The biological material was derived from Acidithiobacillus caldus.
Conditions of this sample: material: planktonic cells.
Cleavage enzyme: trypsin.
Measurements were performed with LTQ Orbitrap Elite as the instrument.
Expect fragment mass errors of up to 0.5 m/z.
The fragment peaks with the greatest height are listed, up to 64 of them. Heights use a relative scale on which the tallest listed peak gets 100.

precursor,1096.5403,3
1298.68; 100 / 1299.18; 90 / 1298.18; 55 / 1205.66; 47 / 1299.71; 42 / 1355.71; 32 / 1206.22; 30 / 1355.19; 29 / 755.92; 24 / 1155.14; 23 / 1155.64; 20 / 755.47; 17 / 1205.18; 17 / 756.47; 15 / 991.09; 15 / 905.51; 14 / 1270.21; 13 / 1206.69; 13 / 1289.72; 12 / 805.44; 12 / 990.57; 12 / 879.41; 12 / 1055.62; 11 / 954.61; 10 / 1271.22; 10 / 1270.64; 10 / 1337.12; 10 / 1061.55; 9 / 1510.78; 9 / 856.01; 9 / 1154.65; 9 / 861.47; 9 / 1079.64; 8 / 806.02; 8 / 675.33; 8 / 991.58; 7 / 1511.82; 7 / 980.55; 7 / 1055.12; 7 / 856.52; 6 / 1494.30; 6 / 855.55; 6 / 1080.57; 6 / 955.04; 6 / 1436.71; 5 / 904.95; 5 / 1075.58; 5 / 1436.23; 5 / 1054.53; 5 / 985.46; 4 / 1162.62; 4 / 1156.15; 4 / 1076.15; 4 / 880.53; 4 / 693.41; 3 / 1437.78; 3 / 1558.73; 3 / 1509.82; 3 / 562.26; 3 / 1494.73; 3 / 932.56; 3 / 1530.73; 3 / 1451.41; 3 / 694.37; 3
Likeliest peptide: TAEDYLGETVTEAVVTVPAYFNDAQRQATK
Assignment confidence: probable
Mods: none
Formula: C144H223N37O51
Theoretical neutral mass: 3286.5994 Da
Precursor error: -0.1 ppm
Share of listed intensity explained: 27%
Bonds covered: 12 of 29
Observed mass: 3286.599 Da
Peak annotations: 562.26 b_5-H2O; 675.33 b_6-H2O; 693.41 b_6; 755.47 y_13++; 855.55 y_15++; 861.47 b_8-H2O; 879.41 b_8; 880.53 b_8 13C; 904.95 y_16++; 954.61 y_17++; 980.55 b_9; 1054.53 y_19++; 1055.62 b_20++; 1061.55 b_10-H2O; 1079.64 b_10; 1080.57 b_10 13C; 1154.65 y_21++; 1162.62 b_11-H2O; 1205.18 y_22++; 1298.18 y_24++; 1355.19 y_25++; 1436.23 y_26++; 1509.82 y_13